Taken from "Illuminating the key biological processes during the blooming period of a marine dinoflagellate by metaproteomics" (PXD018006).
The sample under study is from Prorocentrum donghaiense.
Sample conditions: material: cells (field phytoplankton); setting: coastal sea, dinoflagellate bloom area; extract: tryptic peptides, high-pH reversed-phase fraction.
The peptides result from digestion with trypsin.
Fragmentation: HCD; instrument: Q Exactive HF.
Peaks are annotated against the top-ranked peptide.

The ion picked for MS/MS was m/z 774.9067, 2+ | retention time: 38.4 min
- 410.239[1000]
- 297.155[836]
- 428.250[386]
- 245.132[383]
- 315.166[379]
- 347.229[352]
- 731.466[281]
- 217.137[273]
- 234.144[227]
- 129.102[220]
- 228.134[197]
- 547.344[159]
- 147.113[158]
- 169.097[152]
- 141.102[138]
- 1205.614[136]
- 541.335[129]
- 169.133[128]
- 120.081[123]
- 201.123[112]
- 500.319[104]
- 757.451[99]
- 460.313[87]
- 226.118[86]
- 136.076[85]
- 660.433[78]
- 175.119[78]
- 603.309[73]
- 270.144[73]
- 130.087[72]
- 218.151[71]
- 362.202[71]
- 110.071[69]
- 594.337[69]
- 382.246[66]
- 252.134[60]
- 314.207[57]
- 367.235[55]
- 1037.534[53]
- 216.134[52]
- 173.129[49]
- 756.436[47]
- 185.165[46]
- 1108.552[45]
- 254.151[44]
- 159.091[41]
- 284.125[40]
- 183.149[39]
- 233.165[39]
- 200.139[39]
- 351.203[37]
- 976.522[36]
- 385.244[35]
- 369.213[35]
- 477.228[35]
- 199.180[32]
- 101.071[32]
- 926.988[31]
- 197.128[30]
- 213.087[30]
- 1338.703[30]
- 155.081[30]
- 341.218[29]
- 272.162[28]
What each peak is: 147.113 y1 | 218.151 y2 | 1037.534 y10 | 1108.552 y11 | 1205.614 y12 | 603.309 y12^2 | 245.132 b2 | 129.102 y1-H2O | 130.087 y1-NH3 | 200.139 y2-H2O | 201.123 y2-NH3 | 314.207 y3-NH3 | 385.244 y4-NH3 | 217.137 a2 | 120.081 immonium F
Ranking:
- IMVPADGNFTTAIAK [0.90]
Molecular formula: C69H113N17O21S
Theoretical neutral mass: 1547.8018 Da
Cleavages seen: 6 of 14
Neutral mass: 1547.799 Da